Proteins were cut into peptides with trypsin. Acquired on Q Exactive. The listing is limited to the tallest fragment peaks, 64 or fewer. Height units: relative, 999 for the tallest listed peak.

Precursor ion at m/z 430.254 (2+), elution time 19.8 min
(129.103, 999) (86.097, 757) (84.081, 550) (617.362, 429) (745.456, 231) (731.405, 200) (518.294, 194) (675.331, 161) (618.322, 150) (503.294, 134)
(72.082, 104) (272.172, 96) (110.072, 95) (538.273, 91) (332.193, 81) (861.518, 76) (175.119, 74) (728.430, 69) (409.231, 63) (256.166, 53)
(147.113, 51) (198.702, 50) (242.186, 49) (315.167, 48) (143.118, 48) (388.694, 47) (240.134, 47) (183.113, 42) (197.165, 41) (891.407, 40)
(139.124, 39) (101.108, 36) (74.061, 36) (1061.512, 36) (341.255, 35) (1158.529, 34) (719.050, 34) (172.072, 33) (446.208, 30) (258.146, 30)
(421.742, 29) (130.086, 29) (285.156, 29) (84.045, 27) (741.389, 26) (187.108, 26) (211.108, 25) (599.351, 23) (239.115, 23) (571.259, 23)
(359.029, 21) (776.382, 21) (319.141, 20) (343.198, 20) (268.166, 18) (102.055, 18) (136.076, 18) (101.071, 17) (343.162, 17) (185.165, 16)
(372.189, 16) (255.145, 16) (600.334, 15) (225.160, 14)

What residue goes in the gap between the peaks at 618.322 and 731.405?
Subtraction gives 113.083, which matches the residue mass of leucine or isoleucine (L/I) (113.084).

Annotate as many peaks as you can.
y(1) +R (175.119), y(4) +NLT (503.294), y(5) +D (618.322), y(6) +L (731.405), b(2) +KL (242.186), b(6)^2 (343.198), b(2)-NH3 (225.160), a(1) (101.108), prec-NH3^2 (421.742), LDN internal (343.162), imm T (74.061), imm K-NH3 (84.081), imm L/I (86.097)

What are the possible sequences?
KLDNLTR
Conf.: 0.99
Apparently also in the isolation window: LNGIDTHEHPR (3+, m/z 430.22): y(2) (272.172), b(3) (285.156), y(3) (409.231), y(4) (538.273), y(5) (675.331), y(6) (776.382), y(7) (891.407), y(9) (1061.512)